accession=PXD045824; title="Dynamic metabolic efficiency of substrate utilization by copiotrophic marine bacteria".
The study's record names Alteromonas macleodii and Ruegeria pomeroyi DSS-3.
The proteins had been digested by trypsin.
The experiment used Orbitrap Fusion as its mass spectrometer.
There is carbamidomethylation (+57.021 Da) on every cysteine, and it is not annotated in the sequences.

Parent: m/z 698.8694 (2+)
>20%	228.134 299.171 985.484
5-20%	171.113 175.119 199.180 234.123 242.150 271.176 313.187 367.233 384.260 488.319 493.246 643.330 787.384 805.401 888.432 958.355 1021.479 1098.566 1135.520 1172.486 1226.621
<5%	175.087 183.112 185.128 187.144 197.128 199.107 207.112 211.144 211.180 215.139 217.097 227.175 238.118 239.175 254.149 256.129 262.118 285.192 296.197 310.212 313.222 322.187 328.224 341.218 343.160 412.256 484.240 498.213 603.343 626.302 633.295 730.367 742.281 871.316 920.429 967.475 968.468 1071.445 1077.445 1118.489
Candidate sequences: {"AVGALPTGSPGWQR": "99%"}
Modified residues: none | Molecular formula: C62H97N19O18 | Calculated monoisotopic mass: 1395.7259 Da | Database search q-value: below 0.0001 | Protein: Peptidase, M48 family (SPO2590, Q5LQA3) | Protein's organism: Ruegeria pomeroyi | Measured neutral mass: 1395.724 Da | Stretches of unproven order: A1-V2, P10-Q13
What each peak is: y_1+ (175.12); y_5+ (643.33); y_6+ (730.37); y_7+ (787.38); y_8+ (888.43); y_9+ (985.48); y_9++ (493.25); y_10+ (1098.57); y_12+ (1226.62); b_2+ (171.11); b_3+ (228.13); b_4+ (299.17); b_5+ (412.26); y_5-NH3+ (626.30); y_9-H2O+ (967.48); y_9-H2O++ (484.24); a_4+ (271.18); a_5+ (384.26); AL internal (185.13); PT internal (199.11); LP internal (211.14); PTG-H2O internal (238.12); GAL internal (242.15); PTG internal (256.13); VGAL internal (341.22); PTGS internal (343.16)
Likely interfering peptide: NFNTDSDDSILR (2+), giving b_2+ (262.12); y_4+ (488.32); y_5+ (603.34); y_7+ (805.40); y_8+ (920.43); y_9+ (1021.48); y_10+ (1135.52)